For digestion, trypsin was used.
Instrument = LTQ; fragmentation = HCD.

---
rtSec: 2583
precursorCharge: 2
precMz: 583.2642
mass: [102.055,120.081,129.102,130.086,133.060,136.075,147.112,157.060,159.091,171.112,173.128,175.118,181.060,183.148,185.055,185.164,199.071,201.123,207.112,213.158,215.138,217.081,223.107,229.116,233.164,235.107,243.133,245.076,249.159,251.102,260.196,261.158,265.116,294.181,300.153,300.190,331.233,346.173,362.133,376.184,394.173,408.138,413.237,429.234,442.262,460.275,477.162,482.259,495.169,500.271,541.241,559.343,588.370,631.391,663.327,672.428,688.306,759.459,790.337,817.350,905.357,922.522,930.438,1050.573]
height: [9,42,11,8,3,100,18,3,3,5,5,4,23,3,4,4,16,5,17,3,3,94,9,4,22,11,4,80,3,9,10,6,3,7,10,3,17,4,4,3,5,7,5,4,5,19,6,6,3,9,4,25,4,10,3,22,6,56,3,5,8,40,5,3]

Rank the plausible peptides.
FLDMSYDFK - 98%

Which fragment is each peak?
* 120.081 = F immonium
* 129.102 = y1-H2O
* 130.086 = y1-NH3
* 136.075 = Y immonium
* 147.112 = y1
* 233.164 = a2
* 261.158 = b2
* 294.181 = y2
* 376.184 = b3
* 790.337 = y6
* 905.357 = y7
Probable co-eluting peptide: AYLEFFC[+57.0215]SK, 2+, precursor 582.77. Ions: b2 235.107, y3 394.173, y4 541.241, y5 688.306, y6 817.350, y7 930.438